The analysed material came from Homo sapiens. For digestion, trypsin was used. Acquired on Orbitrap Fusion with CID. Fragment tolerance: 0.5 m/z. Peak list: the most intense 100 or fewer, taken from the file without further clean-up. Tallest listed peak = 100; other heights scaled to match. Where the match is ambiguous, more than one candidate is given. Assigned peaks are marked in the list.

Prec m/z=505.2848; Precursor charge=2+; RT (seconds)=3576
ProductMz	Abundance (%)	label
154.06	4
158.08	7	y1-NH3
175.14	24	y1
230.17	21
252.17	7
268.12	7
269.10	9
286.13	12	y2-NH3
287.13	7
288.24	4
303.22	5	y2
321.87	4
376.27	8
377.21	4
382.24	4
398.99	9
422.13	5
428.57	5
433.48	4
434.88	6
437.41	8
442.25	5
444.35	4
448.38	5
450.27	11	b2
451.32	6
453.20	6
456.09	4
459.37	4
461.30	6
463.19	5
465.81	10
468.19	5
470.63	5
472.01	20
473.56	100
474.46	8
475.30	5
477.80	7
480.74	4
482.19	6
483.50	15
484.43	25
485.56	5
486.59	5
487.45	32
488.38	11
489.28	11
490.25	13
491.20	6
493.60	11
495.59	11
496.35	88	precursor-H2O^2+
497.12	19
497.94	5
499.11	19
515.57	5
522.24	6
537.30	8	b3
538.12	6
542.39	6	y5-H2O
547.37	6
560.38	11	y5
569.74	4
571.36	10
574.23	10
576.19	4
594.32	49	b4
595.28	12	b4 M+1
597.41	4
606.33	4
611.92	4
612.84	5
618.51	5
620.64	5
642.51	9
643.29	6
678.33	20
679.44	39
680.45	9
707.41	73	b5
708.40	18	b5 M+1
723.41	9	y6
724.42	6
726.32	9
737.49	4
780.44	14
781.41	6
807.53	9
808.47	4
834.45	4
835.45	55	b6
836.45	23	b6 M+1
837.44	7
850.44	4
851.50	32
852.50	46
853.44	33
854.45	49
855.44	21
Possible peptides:
1. [+229.1629]-GYSGLQR (confidence 98%)
Modifications: a TMT 6/10/11-plex tag on the N-terminus
Molecular formula: C41[13C]4H73N12[15N]O13
Error: -0.5 ppm
Matched intensity: 31%
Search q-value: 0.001
From protein: 2'-5'-oligoadenylate synthase-like protein (OASL, Q15646)
Position in protein: 388-394
Species: Homo sapiens
Observed mass: 1008.555 Da